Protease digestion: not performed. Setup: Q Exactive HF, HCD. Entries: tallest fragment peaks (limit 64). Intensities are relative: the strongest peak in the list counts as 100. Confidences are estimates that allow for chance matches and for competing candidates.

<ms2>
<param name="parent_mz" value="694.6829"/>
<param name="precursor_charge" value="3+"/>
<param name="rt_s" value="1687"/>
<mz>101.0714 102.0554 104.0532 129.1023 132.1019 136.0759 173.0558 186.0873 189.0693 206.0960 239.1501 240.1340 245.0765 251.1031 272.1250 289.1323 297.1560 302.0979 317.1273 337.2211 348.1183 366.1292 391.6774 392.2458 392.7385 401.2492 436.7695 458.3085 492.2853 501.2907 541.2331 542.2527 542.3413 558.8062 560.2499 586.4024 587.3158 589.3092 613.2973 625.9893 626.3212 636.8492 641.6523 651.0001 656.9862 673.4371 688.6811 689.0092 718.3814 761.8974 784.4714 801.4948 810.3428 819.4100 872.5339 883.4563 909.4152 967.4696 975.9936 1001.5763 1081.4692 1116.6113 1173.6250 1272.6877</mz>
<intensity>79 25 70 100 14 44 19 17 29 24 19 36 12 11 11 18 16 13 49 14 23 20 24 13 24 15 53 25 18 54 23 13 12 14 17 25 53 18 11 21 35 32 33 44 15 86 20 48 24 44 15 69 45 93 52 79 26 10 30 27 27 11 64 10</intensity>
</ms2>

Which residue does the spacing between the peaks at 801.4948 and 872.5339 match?
The residue matching the gap of 71.0391 is alanine (A), residue mass 71.0371.

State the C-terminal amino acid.
L/I = leucine or isoleucine.

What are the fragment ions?
132.1019 is y1 | 458.3085 is y4 | 586.4024 is y5 | 673.4371 is y6 | 337.2211 is y6^2+ | 801.4948 is y7 | 401.2492 is y7^2+ | 872.5339 is y8 | 436.7695 is y8^2+ | 1001.5763 is y9 | 501.2907 is y9^2+ | 1116.6113 is y10 | 558.8062 is y10^2+ | 1173.6250 is y11 | 587.3158 is y11^2+ | 1272.6877 is y12 | 636.8492 is y12^2+ | 718.3814 is y13^2+ | 761.8974 is y14^2+ | 819.4100 is y15^2+ | 883.4563 is y16^2+ | 589.3092 is y16^3+ | 975.9936 is y18^2+ | 651.0001 is y18^3+ | 189.0693 is b2 | 317.1273 is b3 | 560.2499 is b5 | 810.3428 is b7 | 909.4152 is b8 | 1081.4692 is b10 | 541.2331 is b10^2+ | 784.4714 is y7-NH3 | 392.2458 is y7-H2O^2+ | 392.7385 is y7-NH3^2+ | 492.2853 is y9-H2O^2+ | 289.1323 is a3 | 688.6811 is precursor-H2O^3+ | 689.0092 is precursor-NH3^3+ | 173.0558 is int GD | 186.0873 is int GQ | 245.0765 is int DE | 251.1031 is int SY | 272.1250 is int VGD | 302.0979 is int GDE | 348.1183 is int DSY-H2O | 366.1292 is int DSY | 101.0714 is immonium Q | 102.0554 is immonium E | 104.0532 is immonium M | 136.0759 is immonium Y

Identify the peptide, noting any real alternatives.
{"MGQKDSYVGDEAQSKRGIL": "high"}